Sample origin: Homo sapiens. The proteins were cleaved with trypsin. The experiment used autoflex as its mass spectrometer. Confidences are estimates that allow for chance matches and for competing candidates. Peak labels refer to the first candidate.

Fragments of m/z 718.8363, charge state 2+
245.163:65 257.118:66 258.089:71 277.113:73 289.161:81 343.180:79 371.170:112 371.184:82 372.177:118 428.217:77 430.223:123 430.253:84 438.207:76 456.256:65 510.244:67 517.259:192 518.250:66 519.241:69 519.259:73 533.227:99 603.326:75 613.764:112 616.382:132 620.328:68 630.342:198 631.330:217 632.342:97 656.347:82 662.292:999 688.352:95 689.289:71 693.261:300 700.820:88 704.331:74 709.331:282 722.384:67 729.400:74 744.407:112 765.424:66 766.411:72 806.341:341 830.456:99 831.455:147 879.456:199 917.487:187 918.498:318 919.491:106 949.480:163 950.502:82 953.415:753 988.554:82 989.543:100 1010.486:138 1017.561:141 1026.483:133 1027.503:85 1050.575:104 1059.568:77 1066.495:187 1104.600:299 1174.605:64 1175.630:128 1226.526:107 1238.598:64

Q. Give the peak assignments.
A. 289.16 is y2, 533.23 is y4, 693.26 is y5, 806.34 is y6, 953.42 is y7, 1066.50 is y8, 1226.53 is y9, 613.76 is y9^2, 662.29 is y10^2, 371.17 is b3, 631.33 is b5, 744.41 is b6, 343.18 is a3, 603.33 is a5

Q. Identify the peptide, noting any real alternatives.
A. LPC(cam)IFIC(cam)EN(deam)NR
Est. probability: 85%
Competing matches: LPC(cam)IFIC(cam)ENN(deam)R (10%)

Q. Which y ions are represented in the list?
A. y2, y4, y5, y6, y7, y8, y9 and y10.